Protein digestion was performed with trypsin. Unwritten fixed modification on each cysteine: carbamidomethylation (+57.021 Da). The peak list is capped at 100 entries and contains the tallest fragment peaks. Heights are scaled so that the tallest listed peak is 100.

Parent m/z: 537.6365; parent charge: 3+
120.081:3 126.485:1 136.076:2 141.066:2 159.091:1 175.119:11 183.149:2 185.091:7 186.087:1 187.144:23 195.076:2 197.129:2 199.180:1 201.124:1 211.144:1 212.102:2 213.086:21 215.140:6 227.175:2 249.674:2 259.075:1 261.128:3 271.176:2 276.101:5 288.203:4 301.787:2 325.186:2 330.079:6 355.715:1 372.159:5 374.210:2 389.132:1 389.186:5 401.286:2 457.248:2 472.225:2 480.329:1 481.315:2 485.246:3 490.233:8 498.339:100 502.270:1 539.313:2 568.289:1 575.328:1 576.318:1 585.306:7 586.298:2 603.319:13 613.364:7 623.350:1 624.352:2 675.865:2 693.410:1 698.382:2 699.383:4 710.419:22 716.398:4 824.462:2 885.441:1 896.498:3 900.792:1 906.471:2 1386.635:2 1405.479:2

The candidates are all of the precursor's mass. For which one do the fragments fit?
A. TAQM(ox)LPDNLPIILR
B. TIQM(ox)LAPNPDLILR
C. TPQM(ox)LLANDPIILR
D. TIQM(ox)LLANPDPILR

Best fit: D

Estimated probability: 99%
Assignments:
* 498.339 = y4
* 187.144 = a2
* 710.419 = y6
* 213.086 = internal PD
* 603.319 = b5
* 175.119 = y1
* 490.233 = b4
* 185.091 = internal PD-CO
* 585.306 = b5-H2O
* 613.364 = y5
* 215.140 = b2
* 389.186 = internal IQM(ox)
* 276.101 = internal QM(ox)
* 716.398 = b6
* 288.203 = y2
* 261.128 = internal M(ox)L
* 824.462 = y7
* 401.286 = y3
* 325.186 = b3-H2O
* 271.176 = y2-NH3
* 183.149 = internal PI-CO
* 481.315 = y4-NH3
* 197.129 = b2-H2O
* 698.382 = b6-H2O
* 472.225 = b4-H2O
* 249.674 = y4 2+
* 227.175 = internal LL
* 374.210 = internal M(ox)LL
* 212.102 = internal NP
* 211.144 = internal PI
* 199.180 = internal LL-CO
* 186.087 = internal AN
* 355.715 = y6 2+
* 480.329 = y4-H2O
* 502.270 = internal IQM(ox)L